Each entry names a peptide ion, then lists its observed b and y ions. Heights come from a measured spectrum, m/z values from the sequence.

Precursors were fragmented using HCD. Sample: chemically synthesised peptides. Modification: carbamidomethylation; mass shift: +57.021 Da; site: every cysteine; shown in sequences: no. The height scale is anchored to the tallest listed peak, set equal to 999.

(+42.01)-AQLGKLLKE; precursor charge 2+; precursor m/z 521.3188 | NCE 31
148.060   140 <y1>
242.114   999 <b2>
276.155   360 <y2>
327.203   40 <b6(2+)>
355.198   180 <b3>
389.239   90 <y3>
400.766   90 <y7(2+)>
412.219   100 <b4>
464.795   160 <y8(2+)>
502.324   70 <y4>
540.314   20 <b5>
630.419   50 <y5>
653.398   140 <b6>
687.440   500 <y6>
766.482   140 <b7>
800.524   270 <y7>
894.577   20 <b8>
928.583   10 <y8>

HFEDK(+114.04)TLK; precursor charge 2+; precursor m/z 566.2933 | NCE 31
147.113   300 <y1>
260.197   130 <y2>
285.135   589 <b2>
361.245   80 <y3>
386.175   20 <b5(2+)>
414.177   80 <b3>
436.698   30 <b6(2+)>
493.241   40 <b7(2+)>
497.764   20 <y7(2+)>
529.204   200 <b4>
603.382   210 <y4>
718.409   170 <y5>
771.342   130 <b5>
847.452   769 <y6>
872.390   130 <b6>
985.474   180 <b7>
994.520   999 <y7>

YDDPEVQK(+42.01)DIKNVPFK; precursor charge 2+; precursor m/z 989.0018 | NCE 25
147.113   30 <y1>
391.234   569 <y3>
490.302   40 <y4>
604.345   70 <y5>
620.220   40 <b5>
679.396   40 <y11(2+)>
719.288   160 <b6>
732.440   90 <y6>
792.443   999 <y13(2+)>
845.524   100 <y7>
847.347   80 <b7>
849.957   360 <y14(2+)>
960.551   100 <y8>
1017.452   80 <b8>
1130.657   90 <y9>
1245.563   30 <b10>
1258.715   180 <y10>
1357.784   40 <y11>
1487.701   20 <b12>
1586.770   170 <b13>

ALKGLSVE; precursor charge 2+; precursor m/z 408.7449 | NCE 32
148.060   999 <y1>
185.128   50 <b2>
247.129   90 <y2>
313.223   20 <b3>
370.245   60 <b4>
483.329   80 <b5>
570.361   260 <b6>
632.361   190 <y6>
669.429   60 <b7>
745.445   20 <y7>

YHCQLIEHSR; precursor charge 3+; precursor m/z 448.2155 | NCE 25
175.119   34 <y1>
200.109   138 <y3(2+)>
262.151   138 <y2>
264.630   103 <y4(2+)>
295.113   69 <b4(2+)>
301.130   517 <b2>
321.172   103 <y5(2+)>
351.655   103 <b5(2+)>
399.210   482 <y3>
461.160   69 <b3>
521.759   827 <y8(2+)>
528.253   999 <y4>
589.219   310 <b4>
590.288   241 <y9(2+)>
641.337   310 <y5>
702.303   379 <b5>
754.421   103 <y6>
815.387   69 <b6>

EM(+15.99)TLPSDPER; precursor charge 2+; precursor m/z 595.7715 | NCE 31
277.085   100 <b2>
350.667   70 <y6(2+)>
378.133   100 <b3>
401.214   310 <y3>
491.217   20 <b4>
516.241   10 <y4>
603.273   40 <y5>
700.326   999 <y6>
813.410   70 <y7>
914.458   180 <y8>

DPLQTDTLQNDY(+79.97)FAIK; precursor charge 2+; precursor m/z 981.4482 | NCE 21
147.113   450 <y1>
213.087   180 <b2>
260.197   220 <y2>
326.171   430 <b3>
331.234   230 <y3>
454.230   999 <b4>
478.302   210 <y4>
555.277   519 <b5>
670.304   500 <b6>
721.332   170 <y5>
771.352   370 <b7>
818.866   519 <y13(2+)>
836.359   190 <y6>
875.408   410 <y14(2+)>
884.436   599 <b8>
923.935   380 <y15(2+)>
950.402   669 <y7>
1012.495   320 <b9>
1078.460   300 <y8>
1191.545   370 <y9>
1241.564   70 <b11>
1292.592   400 <y10>
1407.619   380 <y11>
1484.594   50 <b12>
1508.667   809 <y12>
1631.662   50 <b13>
1636.725   50 <y13>
1815.784   130 <b15>

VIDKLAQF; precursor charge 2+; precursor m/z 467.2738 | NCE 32
166.086   909 <y1>
213.160   320 <b2>
294.145   140 <y2>
328.187   80 <b3>
365.182   70 <y3>
478.266   60 <y4>
569.366   190 <b5>
606.361   160 <y5>
640.403   190 <b6>
721.388   999 <y6>
768.461   140 <b7>
834.472   320 <y7>

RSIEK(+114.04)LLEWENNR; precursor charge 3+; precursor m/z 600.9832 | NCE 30
175.119   40 <y1>
244.140   20 <b2>
289.162   30 <y2>
357.224   90 <b3>
359.667   50 <y5(2+)>
364.706   110 <b5(2+)>
403.205   230 <y3>
421.248   190 <b6(2+)>
424.188   10 <y6(2+)>
477.790   90 <b7(2+)>
480.730   20 <y7(2+)>
486.267   310 <b4>
532.247   420 <y4>
542.311   70 <b8(2+)>
635.351   30 <b9(2+)>
658.341   20 <y9(2+)>
699.872   20 <b10(2+)>
718.327   999 <y5>
728.405   260 <b5>
841.489   310 <b6>
847.369   999 <y6>
954.573   90 <b7>
960.453   460 <y7>
1073.537   80 <y8>
1083.616   90 <b8>

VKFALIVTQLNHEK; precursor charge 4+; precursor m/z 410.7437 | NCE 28
147.113   90 <y1>
228.171   50 <b2>
264.132   10 <y4(2+)>
276.155   80 <y2>
280.184   40 <b5(2+)>
320.674   30 <y5(2+)>
323.510   30 <y8(3+)>
361.205   20 <y9(3+)>
384.704   120 <y6(2+)>
413.214   150 <y3>
435.227   999 <y7(2+)>
446.276   140 <b4>
484.762   689 <y8(2+)>
527.257   220 <y4>
541.304   140 <y9(2+)>
559.360   579 <b5>
640.341   480 <y5>
672.444   200 <b6>
768.400   240 <y6>
869.448   390 <y7>
968.516   40 <y8>

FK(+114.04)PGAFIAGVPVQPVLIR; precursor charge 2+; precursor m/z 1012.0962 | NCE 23
175.119   10 <y1>
390.214   300 <b2>
597.408   50 <y5>
615.325   30 <b5>
725.467   20 <y6>
762.393   40 <b6>
817.493   999 <y16(2+)>
875.477   80 <b7>
921.588   390 <y8>
938.562   30 <y17(2+)>
946.515   90 <b8>
1020.656   20 <y9>
1077.678   140 <y10>
1102.604   270 <b10>
1148.715   140 <y11>
1261.799   70 <y12>
1298.726   10 <b12>
1408.867   50 <y13>
1426.784   30 <b13>
1633.979   300 <y16>
1849.073   10 <b17>